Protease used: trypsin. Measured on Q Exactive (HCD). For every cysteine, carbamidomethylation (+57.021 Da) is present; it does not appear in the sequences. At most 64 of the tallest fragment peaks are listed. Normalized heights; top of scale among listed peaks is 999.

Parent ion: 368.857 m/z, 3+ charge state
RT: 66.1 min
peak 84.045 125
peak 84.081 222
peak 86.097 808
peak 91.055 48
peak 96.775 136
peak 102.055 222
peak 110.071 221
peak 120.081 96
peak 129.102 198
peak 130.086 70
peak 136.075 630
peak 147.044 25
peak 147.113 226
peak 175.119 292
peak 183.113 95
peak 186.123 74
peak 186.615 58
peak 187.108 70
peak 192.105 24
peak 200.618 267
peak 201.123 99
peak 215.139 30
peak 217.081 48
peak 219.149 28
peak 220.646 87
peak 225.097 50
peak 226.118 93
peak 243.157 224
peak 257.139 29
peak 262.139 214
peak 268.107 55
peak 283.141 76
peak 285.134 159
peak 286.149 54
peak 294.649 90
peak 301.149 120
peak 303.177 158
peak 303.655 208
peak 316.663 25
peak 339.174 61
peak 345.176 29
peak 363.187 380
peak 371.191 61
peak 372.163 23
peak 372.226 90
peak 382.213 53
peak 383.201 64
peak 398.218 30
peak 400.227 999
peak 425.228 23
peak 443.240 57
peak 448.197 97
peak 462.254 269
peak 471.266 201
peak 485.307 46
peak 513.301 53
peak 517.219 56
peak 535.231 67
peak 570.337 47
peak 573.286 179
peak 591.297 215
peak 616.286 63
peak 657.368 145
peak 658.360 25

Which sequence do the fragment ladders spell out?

The precursor at m/z 368.857 with charge 3+ has a neutral mass of 1103.549 Da.

Reading the y ions from the C-terminus, with water plus a proton (19.018) as the start:
y1 175.119: +156.101 = R
y2 303.177: +128.058 = Q
y3 400.227: +97.050 = P
y4 471.266: +71.039 = A
y5 570.337: +99.071 = V
y6 657.368: +87.031 = S
Final y -> MH+: 447.19 = a gap, not read here

The b series is read from the N-terminus and starts from a proton (1.007):
b(n) 448.197: +447.190 = a gap, not read here
b(n) 535.231: +87.034 = S

The steps fix {447.190}SVAPQR, where a mass stands for residues that they leave open.

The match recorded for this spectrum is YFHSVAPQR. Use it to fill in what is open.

YFH accounts for the 447.190 gap (calc. 447.191).
The peptide's calculated mass is 1103.551 Da.

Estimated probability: 99%
Fragment assignments:
175.119  y1
303.177  y2
400.227  y3
200.618  y3^2
471.266  y4
570.337  y5
657.368  y6
448.197  b3
535.231  b4
286.149  y2-NH3
383.201  y3-NH3
192.105  y3-NH3^2
517.219  b4-H2O
616.286  b5-H2O
283.141  a2
187.108  internal SV
225.097  internal HS
226.118  internal PQ
257.139  internal FH-CO
285.134  internal FH
84.045  imm Q-NH3
110.071  imm H
120.081  imm F
136.075  imm Y